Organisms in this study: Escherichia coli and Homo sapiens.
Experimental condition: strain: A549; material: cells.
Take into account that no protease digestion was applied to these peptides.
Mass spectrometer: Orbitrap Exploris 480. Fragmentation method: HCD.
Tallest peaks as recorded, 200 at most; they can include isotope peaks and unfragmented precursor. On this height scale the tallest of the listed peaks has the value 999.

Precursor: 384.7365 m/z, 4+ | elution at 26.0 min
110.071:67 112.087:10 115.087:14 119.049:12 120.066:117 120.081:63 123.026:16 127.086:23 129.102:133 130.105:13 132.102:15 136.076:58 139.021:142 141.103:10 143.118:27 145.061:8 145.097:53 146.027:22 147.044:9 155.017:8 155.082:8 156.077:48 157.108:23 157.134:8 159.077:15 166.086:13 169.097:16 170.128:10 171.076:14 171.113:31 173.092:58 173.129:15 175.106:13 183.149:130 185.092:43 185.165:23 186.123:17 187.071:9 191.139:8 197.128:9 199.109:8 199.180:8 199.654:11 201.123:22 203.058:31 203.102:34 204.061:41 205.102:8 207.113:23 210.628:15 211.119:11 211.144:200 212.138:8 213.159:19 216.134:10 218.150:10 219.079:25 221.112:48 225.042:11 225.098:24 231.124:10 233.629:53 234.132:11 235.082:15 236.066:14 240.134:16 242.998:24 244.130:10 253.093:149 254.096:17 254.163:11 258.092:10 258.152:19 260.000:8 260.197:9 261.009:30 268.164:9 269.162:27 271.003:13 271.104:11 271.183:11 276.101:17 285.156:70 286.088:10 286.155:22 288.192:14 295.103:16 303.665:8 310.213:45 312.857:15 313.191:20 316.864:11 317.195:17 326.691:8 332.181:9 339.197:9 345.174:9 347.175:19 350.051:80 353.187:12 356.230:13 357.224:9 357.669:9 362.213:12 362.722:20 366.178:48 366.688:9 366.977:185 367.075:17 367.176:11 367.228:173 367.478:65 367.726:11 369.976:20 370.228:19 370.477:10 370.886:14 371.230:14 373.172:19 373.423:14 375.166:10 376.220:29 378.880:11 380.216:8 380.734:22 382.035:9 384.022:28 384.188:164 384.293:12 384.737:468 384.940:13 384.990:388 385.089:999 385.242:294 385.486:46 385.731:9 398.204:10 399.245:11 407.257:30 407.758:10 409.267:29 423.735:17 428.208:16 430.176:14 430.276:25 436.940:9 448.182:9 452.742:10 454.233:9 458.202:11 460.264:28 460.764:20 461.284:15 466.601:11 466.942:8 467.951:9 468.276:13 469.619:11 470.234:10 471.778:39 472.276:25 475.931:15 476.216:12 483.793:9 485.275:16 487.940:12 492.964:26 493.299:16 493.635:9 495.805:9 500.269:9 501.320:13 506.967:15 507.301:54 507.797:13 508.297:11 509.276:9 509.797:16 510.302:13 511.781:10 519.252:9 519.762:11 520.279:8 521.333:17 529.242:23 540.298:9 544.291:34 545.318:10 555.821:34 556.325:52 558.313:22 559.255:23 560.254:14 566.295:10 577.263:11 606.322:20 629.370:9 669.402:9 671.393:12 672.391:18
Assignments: y3 (317.195), y4 (430.276), y5 (501.320), y8++ (407.257), y9++ (471.778), y10++ (507.301), y11++ (555.821), y11+++ (370.886), b2++ (157.108), b6++ (362.213), b8+++ (312.857), y7-NH3++ (370.228), b3-NH3 (409.267), b8-NH3++ (460.264), b9-NH3++ (509.797), b10-NH3++ (545.318), parent++++ (384.737), R-NH3 immonium (112.087), parent++++ M+1 (384.990), parent++++ M+2 (385.242), y8++ M+1 (407.758), b8-NH3++ M+1 (460.764), y9++ M+1 (472.276), b9-NH3++ M+1 (510.302)
Ranked matches:
1) RRIPAEGRVALARA [90%]
Calculated mass: 1534.9168 Da
Share of listed intensity explained: 23%
Cleavages seen: 9 of 13
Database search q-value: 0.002
Protein: Glyoxylate reductase/hydroxypyruvate reductase (GRHPR, Q9UBQ7)
Location: 13-26
Taxon: Homo sapiens
Stretches of unproven order: G7-R8, A12-A14